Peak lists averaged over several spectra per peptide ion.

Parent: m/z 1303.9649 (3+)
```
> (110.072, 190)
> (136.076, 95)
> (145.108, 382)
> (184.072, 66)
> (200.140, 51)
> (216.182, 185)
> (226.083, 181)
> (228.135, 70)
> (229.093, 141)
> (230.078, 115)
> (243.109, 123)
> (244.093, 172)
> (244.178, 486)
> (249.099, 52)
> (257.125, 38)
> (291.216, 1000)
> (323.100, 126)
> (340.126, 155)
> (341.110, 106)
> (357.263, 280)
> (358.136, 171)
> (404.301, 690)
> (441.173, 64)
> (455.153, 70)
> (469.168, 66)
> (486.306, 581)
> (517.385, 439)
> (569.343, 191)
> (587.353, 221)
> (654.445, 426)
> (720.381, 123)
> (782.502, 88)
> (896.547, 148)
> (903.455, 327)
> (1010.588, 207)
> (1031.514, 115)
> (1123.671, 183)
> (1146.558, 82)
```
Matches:
1) (+144.10)-VIETSNDQNQNNQNDQNDQQSDILNNQHLLK(+144.10) (prob. 0.90)
Modified residues: an iTRAQ 4-plex tag on the N-terminus and an iTRAQ 4-plex tag on K31
Chemical formula: C153[13C]6H257N51[15N]2O62
Explained intensity: 86%
Bond coverage: 14 of 30
Matched peaks:
| m/z | ion |
|---|---|
| 291.216 | y1 +K(+144.10) |
| 404.301 | y2 +L |
| 517.385 | y3 +L |
| 654.445 | y4 +H |
| 782.502 | y5 +Q |
| 896.547 | y6 +N |
| 1010.588 | y7 +N |
| 1123.671 | y8 +L |
| 244.178 | b1 +(+144.10)-V |
| 357.263 | b2 +I |
| 486.306 | b3 +E |
| 587.353 | b4 +T |
| 903.455 | b7 +SND |
| 1031.514 | b8 +Q |
| 569.343 | b4-18 |
| 216.182 | a1 |
| 200.140 | internal LN-28 |
| 228.135 | internal LN |
| 229.093 | internal NN |
| 230.078 | internal ND |
| 243.109 | internal QN |
| 244.093 | internal DQ |
| 257.125 | internal QQ |
| 358.136 | internal NDQ |
| 110.072 | immonium H |
| 145.108 | tag ion |

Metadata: Sampled organism(s): Plasmodium falciparum. Precursor fragmentation: HCD.